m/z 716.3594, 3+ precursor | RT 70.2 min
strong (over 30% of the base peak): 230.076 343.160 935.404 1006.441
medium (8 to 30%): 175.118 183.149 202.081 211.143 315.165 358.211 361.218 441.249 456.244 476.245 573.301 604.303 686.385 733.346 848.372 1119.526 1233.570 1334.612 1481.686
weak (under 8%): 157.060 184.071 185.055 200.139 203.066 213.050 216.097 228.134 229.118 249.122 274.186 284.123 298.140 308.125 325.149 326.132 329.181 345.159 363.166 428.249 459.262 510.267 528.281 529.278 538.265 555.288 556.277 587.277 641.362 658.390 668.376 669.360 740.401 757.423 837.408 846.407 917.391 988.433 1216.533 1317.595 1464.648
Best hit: NDLIPLFTNLASDEQDSVR, 0.99
Modifications: none; Theoretical neutral mass: 2146.0542 Da; Intensity explained: 90%; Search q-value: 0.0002; Observed mass: 2146.056 Da
Peak identities:
m/z 175.118: y1
m/z 274.186: y2
m/z 361.218: y3
m/z 476.245: y4
m/z 604.303: y5
m/z 733.346: y6
m/z 848.372: y7
m/z 935.404: y8
m/z 1006.441: y9
m/z 1119.526: y10
m/z 1233.570: y11
m/z 1334.612: y12
m/z 1481.686: y13
m/z 846.407: y15^2
m/z 230.076: b2
m/z 343.160: b3
m/z 456.244: b4
m/z 587.277: y5-17
m/z 917.391: y8-18
m/z 988.433: y9-18
m/z 1216.533: y11-17
m/z 1317.595: y12-17
m/z 1464.648: y13-17
m/z 837.408: y15-18^2
m/z 213.050: b2-17
m/z 325.149: b3-18
m/z 326.132: b3-17
m/z 202.081: a2
m/z 315.165: a3
m/z 428.249: a4
m/z 183.149: int IP-28
m/z 185.055: int SD-18
m/z 200.139: int NL-28
m/z 203.066: int SD
m/z 211.143: int IP
m/z 216.097: int TN
m/z 228.134: int NL
m/z 229.118: int DL
m/z 249.122: int FT
m/z 329.181: int TNL
m/z 358.211: int PLF
m/z 363.166: int FTN
m/z 459.262: int PLFT
m/z 573.301: int PLFTN
m/z 686.385: int PLFTNL

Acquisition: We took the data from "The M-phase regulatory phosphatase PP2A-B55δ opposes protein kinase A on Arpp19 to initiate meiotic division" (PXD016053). Species of origin: Xenopus laevis. Digestion of the proteins employed trypsin. For these measurements the instrument was Q Exactive Plus.